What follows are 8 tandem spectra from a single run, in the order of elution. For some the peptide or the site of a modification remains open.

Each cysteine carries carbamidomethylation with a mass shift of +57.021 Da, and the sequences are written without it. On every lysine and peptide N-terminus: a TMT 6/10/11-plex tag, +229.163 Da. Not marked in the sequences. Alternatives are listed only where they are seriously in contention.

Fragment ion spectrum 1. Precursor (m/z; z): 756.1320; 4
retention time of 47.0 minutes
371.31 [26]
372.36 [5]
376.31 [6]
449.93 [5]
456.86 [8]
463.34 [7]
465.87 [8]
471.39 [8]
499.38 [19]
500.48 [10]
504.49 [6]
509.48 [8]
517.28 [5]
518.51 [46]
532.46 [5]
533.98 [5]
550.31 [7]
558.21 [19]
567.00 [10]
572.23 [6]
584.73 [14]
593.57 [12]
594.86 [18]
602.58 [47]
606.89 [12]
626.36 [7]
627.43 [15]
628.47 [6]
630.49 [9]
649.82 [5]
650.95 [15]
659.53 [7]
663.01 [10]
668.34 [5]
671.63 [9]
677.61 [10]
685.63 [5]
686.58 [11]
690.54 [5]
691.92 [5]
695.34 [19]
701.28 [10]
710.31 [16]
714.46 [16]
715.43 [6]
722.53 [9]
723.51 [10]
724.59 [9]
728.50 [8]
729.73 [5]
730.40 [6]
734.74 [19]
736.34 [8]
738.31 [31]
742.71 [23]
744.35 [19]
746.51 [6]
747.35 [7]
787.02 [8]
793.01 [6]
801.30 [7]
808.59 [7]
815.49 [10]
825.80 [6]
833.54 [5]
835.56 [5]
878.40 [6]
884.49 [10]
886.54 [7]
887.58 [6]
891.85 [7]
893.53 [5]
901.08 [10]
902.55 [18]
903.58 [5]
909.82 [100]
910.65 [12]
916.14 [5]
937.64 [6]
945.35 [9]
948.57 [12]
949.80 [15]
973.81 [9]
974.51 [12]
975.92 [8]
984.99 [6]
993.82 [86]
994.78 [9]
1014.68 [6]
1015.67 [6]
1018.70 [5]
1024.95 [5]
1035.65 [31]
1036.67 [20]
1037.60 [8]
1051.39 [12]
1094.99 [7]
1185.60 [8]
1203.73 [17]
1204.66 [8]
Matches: {"QLSTSSDSPAPASSSSQVTASTSQQPVR at M+1": 0.90, "QLSTSSDSPAPASSSSQ(+0.98)VTASTSQQPVR": 0.10}
Deamidation and a 13C precursor both add about 1 Da.
Peak assignments (best match): {"y3": 371.31, "y4": 499.38, "y5": 627.43, "y6": 714.46, "y7": 815.49, "y8": 902.55, "y14^2+": 738.31, "y18^2+": 909.82, "y19^2+": 945.35, "y20^2+": 993.82, "b2": 471.39, "b4": 659.53, "b5": 746.51, "b6": 833.54, "b7": 948.57, "b8": 1035.65, "b8^2+": 518.51, "b10": 1203.73, "b10^2+": 602.58, "y8-H2O": 884.49, "b5-H2O": 728.50, "y3 iso1": 372.36, "y5 iso1": 628.47, "y6 iso1": 715.43, "y8 iso1": 903.58, "b8 iso1": 1036.67, "b10 iso1": 1204.66}

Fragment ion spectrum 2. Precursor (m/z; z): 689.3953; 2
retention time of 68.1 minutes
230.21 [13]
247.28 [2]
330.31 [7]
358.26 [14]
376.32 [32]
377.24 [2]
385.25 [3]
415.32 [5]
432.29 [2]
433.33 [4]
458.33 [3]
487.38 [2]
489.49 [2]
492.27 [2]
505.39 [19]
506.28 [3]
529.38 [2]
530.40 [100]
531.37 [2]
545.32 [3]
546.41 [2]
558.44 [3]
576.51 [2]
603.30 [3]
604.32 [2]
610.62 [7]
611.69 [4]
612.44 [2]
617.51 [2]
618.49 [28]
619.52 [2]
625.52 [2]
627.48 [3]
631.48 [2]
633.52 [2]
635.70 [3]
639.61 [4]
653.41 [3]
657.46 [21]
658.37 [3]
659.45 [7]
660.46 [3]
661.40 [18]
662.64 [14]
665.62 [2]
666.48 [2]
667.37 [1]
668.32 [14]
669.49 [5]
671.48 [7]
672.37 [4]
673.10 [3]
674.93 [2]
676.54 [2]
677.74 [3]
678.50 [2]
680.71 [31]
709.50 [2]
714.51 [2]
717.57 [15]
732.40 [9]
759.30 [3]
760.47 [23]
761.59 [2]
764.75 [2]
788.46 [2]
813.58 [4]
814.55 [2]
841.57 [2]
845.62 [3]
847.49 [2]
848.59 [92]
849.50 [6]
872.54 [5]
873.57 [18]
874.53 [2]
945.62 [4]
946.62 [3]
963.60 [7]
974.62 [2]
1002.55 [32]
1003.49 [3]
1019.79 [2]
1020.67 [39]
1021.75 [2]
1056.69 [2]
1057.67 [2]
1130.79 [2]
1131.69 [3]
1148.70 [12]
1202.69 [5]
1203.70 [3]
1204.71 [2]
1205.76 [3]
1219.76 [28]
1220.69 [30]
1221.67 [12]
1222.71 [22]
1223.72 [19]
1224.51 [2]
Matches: {"QGDMVLEK": 0.99}
Peak assignments: {"y1": 376.32, "y2": 505.39, "y3": 618.49, "y4": 717.57, "y5": 848.59, "y6": 963.60, "y7": 1020.67, "b1": 358.26, "b2": 415.32, "b3": 530.40, "b4": 661.40, "b5": 760.47, "b6": 873.57, "b7": 1002.55, "y2-H2O": 487.38, "y6-H2O": 945.62, "a1": 330.31, "a5": 732.40, "a7": 974.62, "precursor-H2O^2+": 680.71, "y1 iso1": 377.24, "y2 iso1": 506.28, "b3 iso1": 531.37, "y3 iso1": 619.52, "b5 iso1": 761.59, "y5 iso1": 849.50, "b6 iso1": 874.53, "b7 iso1": 1003.49, "y7 iso1": 1021.75}

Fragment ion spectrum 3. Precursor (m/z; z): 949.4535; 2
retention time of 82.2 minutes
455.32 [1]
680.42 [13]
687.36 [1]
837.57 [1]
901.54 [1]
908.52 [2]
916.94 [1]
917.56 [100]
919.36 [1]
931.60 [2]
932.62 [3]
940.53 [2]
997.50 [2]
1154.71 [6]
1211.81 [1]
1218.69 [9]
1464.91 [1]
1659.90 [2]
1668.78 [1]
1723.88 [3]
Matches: {"PGAAM(+15.99)VEMADGYAVDR": 0.90}
Peak assignments: {"y6": 680.42, "y9": 997.50, "b3": 455.32, "b7": 901.54, "b10": 1218.69, "b15": 1723.88, "precursor-H2O^2+": 940.53}

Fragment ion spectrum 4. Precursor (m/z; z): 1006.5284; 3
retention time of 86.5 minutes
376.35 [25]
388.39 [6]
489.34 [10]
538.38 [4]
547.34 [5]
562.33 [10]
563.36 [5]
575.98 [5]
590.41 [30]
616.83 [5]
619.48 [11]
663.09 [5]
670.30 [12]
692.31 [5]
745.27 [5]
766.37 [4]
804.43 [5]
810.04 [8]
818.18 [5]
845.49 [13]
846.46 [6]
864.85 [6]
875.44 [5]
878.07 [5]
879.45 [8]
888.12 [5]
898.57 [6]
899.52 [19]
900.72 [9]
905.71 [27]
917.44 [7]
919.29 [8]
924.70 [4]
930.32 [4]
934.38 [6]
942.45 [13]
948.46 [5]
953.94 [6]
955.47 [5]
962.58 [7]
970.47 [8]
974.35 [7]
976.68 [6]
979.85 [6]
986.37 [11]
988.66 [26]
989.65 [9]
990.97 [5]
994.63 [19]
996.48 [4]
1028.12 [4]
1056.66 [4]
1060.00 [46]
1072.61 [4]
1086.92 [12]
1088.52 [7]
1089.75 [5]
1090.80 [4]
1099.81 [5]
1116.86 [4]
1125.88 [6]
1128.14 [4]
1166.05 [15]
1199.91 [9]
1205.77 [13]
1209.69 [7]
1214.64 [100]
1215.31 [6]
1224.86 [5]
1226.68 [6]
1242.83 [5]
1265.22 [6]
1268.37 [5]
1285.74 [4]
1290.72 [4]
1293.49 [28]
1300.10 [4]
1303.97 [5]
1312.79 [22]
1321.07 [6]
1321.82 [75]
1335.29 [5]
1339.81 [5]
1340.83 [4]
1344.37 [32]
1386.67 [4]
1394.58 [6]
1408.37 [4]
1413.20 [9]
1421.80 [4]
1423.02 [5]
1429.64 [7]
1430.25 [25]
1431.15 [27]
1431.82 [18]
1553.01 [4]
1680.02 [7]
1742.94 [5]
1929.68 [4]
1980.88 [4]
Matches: {"TTGTPPDSSLVTYELHSRPEQ(+0.98)DK": 0.75, "TTGTPPDSSLVTYELHSRPEQDK at M+1": 0.15}
Deamidation and a 13C precursor both add about 1 Da.
Peak assignments (best match): {"y1": 376.35, "y8": 1226.68, "y9": 1339.81, "y16^2+": 1060.00, "y18^2+": 1166.05, "y19^2+": 1214.64, "y20^2+": 1265.22, "y21^2+": 1293.49, "y22^2+": 1344.37, "b3": 489.34, "b4": 590.41, "b7": 899.52, "b11": 1285.74, "b18^2+": 1086.92, "b20^2+": 1199.91, "b22^2+": 1321.82, "y7-NH3": 1072.61, "y8-NH3": 1209.69, "y19-H2O^2+": 1205.77, "b22-H2O^2+": 1312.79, "a4": 562.33, "y9 iso1": 1340.83}

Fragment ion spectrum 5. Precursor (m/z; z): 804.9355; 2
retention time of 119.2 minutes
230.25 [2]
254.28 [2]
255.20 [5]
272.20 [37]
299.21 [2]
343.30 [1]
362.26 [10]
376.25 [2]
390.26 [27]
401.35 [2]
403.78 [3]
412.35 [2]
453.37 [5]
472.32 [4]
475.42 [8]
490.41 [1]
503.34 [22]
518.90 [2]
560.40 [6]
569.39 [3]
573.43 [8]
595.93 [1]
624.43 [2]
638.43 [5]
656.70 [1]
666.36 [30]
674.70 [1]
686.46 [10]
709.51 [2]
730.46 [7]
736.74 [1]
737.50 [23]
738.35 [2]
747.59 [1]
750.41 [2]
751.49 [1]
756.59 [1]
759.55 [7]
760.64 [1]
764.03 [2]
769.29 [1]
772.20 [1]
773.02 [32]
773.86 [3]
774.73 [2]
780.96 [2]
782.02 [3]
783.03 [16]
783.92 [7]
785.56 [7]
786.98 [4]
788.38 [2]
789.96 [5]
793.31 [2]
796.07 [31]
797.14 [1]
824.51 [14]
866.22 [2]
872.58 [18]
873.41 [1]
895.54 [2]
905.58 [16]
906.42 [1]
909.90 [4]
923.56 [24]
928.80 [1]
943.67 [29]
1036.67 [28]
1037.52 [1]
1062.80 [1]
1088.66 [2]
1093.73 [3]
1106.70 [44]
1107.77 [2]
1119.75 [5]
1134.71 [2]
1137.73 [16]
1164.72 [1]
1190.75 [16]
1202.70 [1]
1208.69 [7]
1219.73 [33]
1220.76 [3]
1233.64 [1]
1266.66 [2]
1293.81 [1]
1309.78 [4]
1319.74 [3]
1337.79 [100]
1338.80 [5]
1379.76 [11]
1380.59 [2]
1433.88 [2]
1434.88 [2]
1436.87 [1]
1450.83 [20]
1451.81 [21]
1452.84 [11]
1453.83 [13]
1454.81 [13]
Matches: {"CLYASVLTAQ(+0.98)PR": 0.99}
Peak assignments: {"y2": 272.20, "y3": 401.35, "y4": 472.32, "y5": 573.43, "y6": 686.46, "y7": 785.56, "y8": 872.58, "y9": 943.67, "y10": 1106.70, "y11": 1219.73, "b1": 390.26, "b2": 503.34, "b3": 666.36, "b4": 737.50, "b5": 824.51, "b6": 923.56, "b7": 1036.67, "b8": 1137.73, "b9": 1208.69, "b10": 1337.79, "b11": 1434.88, "y2-H2O": 254.28, "y2-NH3": 255.20, "y10-H2O": 1088.66, "b6-H2O": 905.58, "b8-H2O": 1119.75, "b9-H2O": 1190.75, "b10-H2O": 1319.74, "a1": 362.26, "a2": 475.42, "a3": 638.43, "a4": 709.51, "a6": 895.54, "a10": 1309.78, "precursor-H2O^2+": 796.07, "b4 iso1": 738.35, "y8 iso1": 873.41, "b6-H2O iso1": 906.42, "b7 iso1": 1037.52, "y10 iso1": 1107.77, "y11 iso1": 1220.76, "b10 iso1": 1338.80}

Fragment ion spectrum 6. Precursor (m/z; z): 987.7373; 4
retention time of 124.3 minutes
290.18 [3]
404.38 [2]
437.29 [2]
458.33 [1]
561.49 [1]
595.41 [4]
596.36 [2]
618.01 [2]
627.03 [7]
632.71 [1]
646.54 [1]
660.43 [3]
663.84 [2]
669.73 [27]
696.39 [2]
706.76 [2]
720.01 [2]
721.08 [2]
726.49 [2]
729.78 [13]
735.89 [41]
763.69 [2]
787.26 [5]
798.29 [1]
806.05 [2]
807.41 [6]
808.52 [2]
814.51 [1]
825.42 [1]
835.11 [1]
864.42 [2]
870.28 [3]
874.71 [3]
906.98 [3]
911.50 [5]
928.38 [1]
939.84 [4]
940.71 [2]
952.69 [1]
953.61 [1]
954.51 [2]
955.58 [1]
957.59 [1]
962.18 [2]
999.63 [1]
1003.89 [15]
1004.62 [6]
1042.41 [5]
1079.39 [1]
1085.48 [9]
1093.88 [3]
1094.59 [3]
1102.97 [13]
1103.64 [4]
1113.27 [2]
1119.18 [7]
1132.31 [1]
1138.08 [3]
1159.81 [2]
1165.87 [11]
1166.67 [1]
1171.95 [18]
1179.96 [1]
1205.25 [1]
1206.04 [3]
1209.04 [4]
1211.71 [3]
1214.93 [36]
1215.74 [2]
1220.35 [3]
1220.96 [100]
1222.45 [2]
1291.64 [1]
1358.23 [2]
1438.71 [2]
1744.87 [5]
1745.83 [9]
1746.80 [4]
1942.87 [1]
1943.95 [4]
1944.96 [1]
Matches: {"VEHPN(+0.98)GTGVLGPHSPPAQPTPGPPDNTLQETGTFPSS": 0.80}
Peak assignments: {"y3": 290.18, "y17": 1744.87, "y35^2+": 1745.83, "b5^2+": 404.38, "b6": 864.42, "b17^2+": 939.84, "b18^2+": 1003.89, "b18^3+": 669.73, "b20^2+": 1102.97, "y23-H2O^2+": 1159.81, "b8-H2O": 1004.62, "b9-H2O": 1103.64, "b20-H2O^3+ or b20-NH3^3+": 729.78}

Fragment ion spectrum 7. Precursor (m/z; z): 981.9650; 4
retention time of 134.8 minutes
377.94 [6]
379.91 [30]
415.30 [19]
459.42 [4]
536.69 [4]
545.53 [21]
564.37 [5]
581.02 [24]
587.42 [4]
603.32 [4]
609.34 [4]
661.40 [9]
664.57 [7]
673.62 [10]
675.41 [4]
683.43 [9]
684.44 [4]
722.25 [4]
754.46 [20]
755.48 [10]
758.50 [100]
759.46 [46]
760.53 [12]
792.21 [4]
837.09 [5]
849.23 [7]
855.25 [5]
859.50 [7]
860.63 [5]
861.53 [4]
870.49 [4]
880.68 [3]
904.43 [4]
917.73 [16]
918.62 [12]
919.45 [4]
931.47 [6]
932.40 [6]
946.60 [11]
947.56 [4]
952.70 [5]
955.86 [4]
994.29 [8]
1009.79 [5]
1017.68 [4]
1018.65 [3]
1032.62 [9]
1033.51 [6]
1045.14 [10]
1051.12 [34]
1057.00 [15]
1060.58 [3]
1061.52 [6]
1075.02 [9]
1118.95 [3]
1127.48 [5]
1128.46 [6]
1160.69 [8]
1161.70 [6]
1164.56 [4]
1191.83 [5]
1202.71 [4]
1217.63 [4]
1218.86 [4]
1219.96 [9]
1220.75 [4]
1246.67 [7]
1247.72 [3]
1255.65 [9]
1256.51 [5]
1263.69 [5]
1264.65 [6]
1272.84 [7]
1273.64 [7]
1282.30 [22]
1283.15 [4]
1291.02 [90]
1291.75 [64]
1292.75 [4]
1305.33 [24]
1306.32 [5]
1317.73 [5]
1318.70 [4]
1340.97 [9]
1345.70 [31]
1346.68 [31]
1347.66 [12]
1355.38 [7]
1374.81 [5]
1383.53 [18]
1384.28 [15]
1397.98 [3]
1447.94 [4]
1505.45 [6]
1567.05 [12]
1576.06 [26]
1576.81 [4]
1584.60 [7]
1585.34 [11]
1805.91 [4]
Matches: {"GQPGNAYDGAGQPSAAYLSMSQGAVANAN(+0.98)STPPPYER": 0.55, "GQPGNAYDGAGQPSAAYLSMSQGAVAN(+0.98)ANSTPPPYER": 0.20, "GQPGNAYDGAGQ(+0.98)PSAAYLSMSQGAVANANSTPPPYER": 0.15, "GQPGNAYDGAGQPSAAYLSMSQ(+0.98)GAVANANSTPPPYER": 0.05}
The fragments leave the site open.
Peak assignments (best match): {"y4": 564.37, "y5": 661.40, "y6": 758.50, "y6^2+": 379.91, "y7": 859.50, "y8": 946.60, "y11": 1246.67, "y12": 1317.73, "y25^2+": 1291.02, "y27^2+": 1383.53, "b2": 415.30, "b5": 683.43, "b6": 754.46, "b8": 1032.62, "b9^2+": 545.53, "b10": 1160.69, "b10^2+": 581.02, "b11": 1217.63, "b12": 1345.70, "b12^2+": 673.62, "b23^2+": 1219.96, "b5 iso1": 684.44, "b6 iso1": 755.48, "y6 iso1": 759.46, "y8 iso1": 947.56, "b8 iso1": 1033.51, "b10 iso1": 1161.70, "y11 iso1": 1247.72, "y12 iso1": 1318.70}

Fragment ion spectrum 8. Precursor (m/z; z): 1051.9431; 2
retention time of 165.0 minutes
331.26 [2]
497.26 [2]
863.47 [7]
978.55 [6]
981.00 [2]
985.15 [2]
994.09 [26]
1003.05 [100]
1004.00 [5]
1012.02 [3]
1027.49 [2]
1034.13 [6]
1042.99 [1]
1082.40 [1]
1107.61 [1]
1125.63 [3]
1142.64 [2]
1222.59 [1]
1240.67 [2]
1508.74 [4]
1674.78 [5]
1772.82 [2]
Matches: {"TPS(+79.97)SNTLDDYMSCFR": 0.80, "TPSS(+79.97)NTLDDYMSCFR": 0.05}
The fragments leave the site open.
Peak assignments (best match): {"y6": 863.47, "y7": 978.55, "y12": 1508.74, "y14": 1772.82, "b1": 331.26, "b8": 1125.63, "b9": 1240.67, "y14-H3PO4": 1674.78, "b3-H3PO4": 497.26, "b8-H3PO4": 1027.49, "b8-H2O": 1107.61, "b9-H3PO4": 1142.64, "b9-H2O": 1222.59, "precursor-H3PO4^2+": 1003.05}

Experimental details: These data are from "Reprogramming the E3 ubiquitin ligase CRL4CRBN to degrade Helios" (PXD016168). Taxon: Homo sapiens. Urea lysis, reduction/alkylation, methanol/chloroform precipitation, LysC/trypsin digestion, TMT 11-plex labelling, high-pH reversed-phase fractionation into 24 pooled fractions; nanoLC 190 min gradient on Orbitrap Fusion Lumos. Experimental condition: run type: fraction series; strain: Jurkat; material: cells; health: T-cell acute lymphoblastic leukemia cell line; time: 4 hours; tmt channels: vehicle (DMSO) x3, ALV1 1 µM, ALV2 1 µM; fraction: 19. Proteins were subjected to digestion with trypsin. The peptide ions were fragmented by CID; the mass spectrometer was Orbitrap Fusion Lumos. Fragment masses are of low resolution, good to about 0.5 m/z.